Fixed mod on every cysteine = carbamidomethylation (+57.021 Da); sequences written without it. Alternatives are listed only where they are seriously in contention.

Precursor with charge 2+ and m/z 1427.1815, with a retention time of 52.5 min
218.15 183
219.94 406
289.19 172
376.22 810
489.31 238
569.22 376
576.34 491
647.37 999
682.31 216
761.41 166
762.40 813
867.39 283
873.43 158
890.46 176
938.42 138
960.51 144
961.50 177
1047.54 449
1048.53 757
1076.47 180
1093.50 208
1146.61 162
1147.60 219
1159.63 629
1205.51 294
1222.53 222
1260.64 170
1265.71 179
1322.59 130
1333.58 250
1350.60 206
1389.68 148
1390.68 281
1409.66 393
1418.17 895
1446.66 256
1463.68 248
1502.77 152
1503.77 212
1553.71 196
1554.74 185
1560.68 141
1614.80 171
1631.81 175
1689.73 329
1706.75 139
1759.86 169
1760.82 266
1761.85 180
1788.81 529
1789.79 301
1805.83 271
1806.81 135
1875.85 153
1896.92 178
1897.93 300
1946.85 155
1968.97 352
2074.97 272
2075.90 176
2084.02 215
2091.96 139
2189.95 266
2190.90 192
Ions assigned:
218.15 → y2+
289.19 → y3+
376.22 → y4+
489.31 → y5+
576.34 → y6+
647.37 → y7+
762.40 → y8+
890.46 → y9+
961.50 → y10+
1048.53 → y11+
1147.60 → y12+
1390.68 → y14+
1503.77 → y15+
1631.81 → y16+
1897.93 → y18+
1968.97 → y19+
1093.50 → b10+
1222.53 → b11+
1350.60 → b12+
1463.68 → b13+
1706.75 → b15+
1805.83 → b16+
2091.96 → b19+
873.43 → y9-NH3+
1614.80 → y16-NH3+
569.22 → b5-NH3+
682.31 → b6-NH3+
867.39 → b8-H2O+
938.42 → b9-H2O+
1076.47 → b10-NH3+
1205.51 → b11-NH3+
1333.58 → b12-NH3+
1446.66 → b13-NH3+
1560.68 → b14-NH3+
1689.73 → b15-NH3+
1788.81 → b16-NH3+
1875.85 → b17-NH3+
2189.95 → b20-NH3+
1322.59 → a12+
1418.17 → precursor-H2O++
Candidate: QAEQELADAHEQLNEVSAQN[+0.9840]ASISAAK
Conf.: 98%
PTMs: deamidation on N20
Formula: C117H189N35O48
Matched intensity: 69%
Cleavages seen: 17 of 26
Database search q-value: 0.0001
Neutral mass: 2852.348 Da

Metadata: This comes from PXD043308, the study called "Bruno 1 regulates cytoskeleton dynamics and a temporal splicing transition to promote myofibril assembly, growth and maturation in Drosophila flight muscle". The sample under study is from Drosophila melanogaster. Recorded for this sample: material: flight muscle. The digest was prepared with trypsin. Recorded with HCD fragmentation (instrument: Q Exactive HF).